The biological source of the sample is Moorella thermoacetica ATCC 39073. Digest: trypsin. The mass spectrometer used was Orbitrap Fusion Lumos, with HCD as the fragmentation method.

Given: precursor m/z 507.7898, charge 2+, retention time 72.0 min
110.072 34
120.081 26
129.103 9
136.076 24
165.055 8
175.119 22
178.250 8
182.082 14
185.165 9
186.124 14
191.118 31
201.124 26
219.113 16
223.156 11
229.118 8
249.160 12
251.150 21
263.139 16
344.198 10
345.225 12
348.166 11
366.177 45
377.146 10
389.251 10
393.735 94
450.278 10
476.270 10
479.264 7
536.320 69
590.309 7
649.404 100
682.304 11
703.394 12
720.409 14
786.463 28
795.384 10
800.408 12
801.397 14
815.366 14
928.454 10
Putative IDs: {"DLHLFTLR": "99%"}
Calculated mass: 1013.5658 Da
Precursor mass error: -0.8 ppm
Backbone bonds with an ion: 6 of 7
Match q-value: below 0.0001
Precursor neutral mass: 1013.565 Da
Order not shown by the fragments: T6-L7
Assignments: y1 (175.119), y3 (389.251), y4 (536.320), y5 (649.404), y6 (786.463), y6^2 (393.735), y7^2 (450.278), b2 (229.118), b3 (366.177), b4 (479.264), b3-18 (348.166), a2 (201.124), internal-LH-28 (223.156), internal-LH (251.150), imm. H (110.072), imm. F (120.081)